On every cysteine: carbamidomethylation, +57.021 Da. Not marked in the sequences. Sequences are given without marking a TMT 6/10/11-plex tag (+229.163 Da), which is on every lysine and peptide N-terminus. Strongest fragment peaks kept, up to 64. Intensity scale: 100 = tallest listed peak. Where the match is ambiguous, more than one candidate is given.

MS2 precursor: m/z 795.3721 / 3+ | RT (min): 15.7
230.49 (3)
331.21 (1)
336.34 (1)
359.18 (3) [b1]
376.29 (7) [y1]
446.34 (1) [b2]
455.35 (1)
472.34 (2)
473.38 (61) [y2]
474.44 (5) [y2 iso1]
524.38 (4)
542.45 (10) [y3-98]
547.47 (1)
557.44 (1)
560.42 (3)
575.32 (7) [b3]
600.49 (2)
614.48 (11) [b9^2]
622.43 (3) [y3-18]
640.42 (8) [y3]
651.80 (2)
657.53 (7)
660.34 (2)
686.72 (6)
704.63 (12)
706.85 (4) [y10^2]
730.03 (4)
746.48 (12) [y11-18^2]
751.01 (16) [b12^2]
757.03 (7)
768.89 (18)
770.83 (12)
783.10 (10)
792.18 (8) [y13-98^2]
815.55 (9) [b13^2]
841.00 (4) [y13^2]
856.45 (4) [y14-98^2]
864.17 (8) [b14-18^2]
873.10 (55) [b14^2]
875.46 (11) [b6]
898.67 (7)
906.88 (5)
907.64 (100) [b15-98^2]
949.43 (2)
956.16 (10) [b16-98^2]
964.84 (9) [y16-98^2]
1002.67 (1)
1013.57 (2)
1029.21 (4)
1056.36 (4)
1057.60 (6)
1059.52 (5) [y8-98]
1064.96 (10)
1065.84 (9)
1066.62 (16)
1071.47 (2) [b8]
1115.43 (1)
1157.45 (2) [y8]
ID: ESEEGNPVRGSEEDS[+79.9663]PK
Posterior probability: 99%
Modifications: phosphorylation on S15
Calculated mass: 2383.0946 Da
Precursor error: -0.1 ppm
Protein match: 17S U2 SnRNP complex component HTATSF1 (HTATSF1, O43719)
Precursor neutral mass: 2383.094 Da

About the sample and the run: The origin of the sample is Homo sapiens. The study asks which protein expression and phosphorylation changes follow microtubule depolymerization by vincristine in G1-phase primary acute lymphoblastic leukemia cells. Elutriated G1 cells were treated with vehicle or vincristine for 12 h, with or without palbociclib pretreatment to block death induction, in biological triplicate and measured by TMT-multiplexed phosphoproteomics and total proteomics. Recorded for this sample: strain: ALL-5 primary acute lymphoblastic leukemia cells; material: cells (G1 phase, elutriated); health: acute lymphoblastic leukemia; medium: Iscove's Modified Dulbecco's Medium with supplements; extract: phosphopeptide enriched (TiO2 and Fe-NTA). The sample was digested using trypsin. Measured on Orbitrap Fusion Lumos. Fragments were measured at unit resolution, so match them within 0.5 m/z.